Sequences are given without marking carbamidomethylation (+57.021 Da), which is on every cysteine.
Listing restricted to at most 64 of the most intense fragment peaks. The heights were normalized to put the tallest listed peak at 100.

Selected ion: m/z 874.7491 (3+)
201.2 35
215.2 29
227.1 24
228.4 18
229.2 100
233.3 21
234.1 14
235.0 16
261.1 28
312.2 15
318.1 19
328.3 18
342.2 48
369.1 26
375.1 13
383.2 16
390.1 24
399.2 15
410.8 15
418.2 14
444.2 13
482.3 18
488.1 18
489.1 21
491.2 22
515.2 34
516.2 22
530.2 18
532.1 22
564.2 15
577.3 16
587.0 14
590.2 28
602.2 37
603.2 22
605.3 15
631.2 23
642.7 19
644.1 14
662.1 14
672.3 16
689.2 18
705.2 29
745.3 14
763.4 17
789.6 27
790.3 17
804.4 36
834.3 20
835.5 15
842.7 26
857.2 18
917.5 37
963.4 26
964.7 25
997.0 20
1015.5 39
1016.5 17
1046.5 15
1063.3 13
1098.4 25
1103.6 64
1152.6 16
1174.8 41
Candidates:
1. DVMEGVPEM[Oxidation]LDSIQVEATFPDGVK (confidence 85%)
2. DVM[Oxidation]EGVPEMLDSIQVEATFPDGVK (confidence 5%)
These differ only in where the modification sits.
Modifications: oxidation on M9
Calculated mass: 2621.2241 Da
Explained intensity: 18%
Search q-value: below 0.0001
Source protein: Urease subunit gamma (ureA, P75030)
Position in protein: 68-91
Species: Bacillus subtilis
Fragment ions (best match):
b2 215.2
a3 318.1
y4 418.2
y9^2 482.3
y5 515.2
b5 532.1
b6 631.2
y7-H2O 745.3
y7 763.4
y8 834.3
b8 857.2
y9 963.4
y19^2 1046.5

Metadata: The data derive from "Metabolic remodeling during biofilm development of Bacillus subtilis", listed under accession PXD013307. The specimen is from Bacillus subtilis subsp. subtilis NCIB 3610 = ATCC 6051 = DSM 10. The protein sample was treated with trypsin for digestion. The peptide ions were fragmented by HCD. Fragment tolerance: 0.5 m/z.